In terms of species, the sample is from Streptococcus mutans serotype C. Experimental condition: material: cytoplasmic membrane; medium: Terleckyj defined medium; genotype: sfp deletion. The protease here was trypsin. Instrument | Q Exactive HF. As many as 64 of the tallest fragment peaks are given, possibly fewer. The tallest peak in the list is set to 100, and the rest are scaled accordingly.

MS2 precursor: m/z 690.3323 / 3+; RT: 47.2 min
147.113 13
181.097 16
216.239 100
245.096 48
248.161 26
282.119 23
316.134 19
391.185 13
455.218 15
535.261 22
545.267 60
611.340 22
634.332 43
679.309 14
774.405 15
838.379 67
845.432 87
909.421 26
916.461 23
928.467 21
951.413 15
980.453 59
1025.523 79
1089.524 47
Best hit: SGHPGVVM[+15.9949]GAAPM[+15.9949]AYSLYTK, 99%
Mods: oxidation on M8 and oxidation on M13; Chemical formula: C91H141N23O28S2; Calculated monoisotopic mass: 2067.9758 Da; Mass error: -0.3 ppm; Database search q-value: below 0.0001; From protein: Transketolase (tkt, A0AAX1K0X2); Position in protein: 22-41; Order taken from the database: S1-H3, P4-V6, P12-M13, S16-Y18
Identified fragments:
y1 147.113
internal-PM[+15.9949] 245.096
y2 248.161
b3 282.119
internal-APM[+15.9949] 316.134
b8++ 391.185
b10++ 455.218
b6 535.261
y9++ 545.267
y5 611.340
b7 634.332
internal-PM[+15.9949]AYSL 679.309
y6 774.405
b9 838.379
y7 845.432
b10 909.421
b11-CH4SO 916.461
b11 980.453
y9-CH4SO 1025.523
y9 1089.524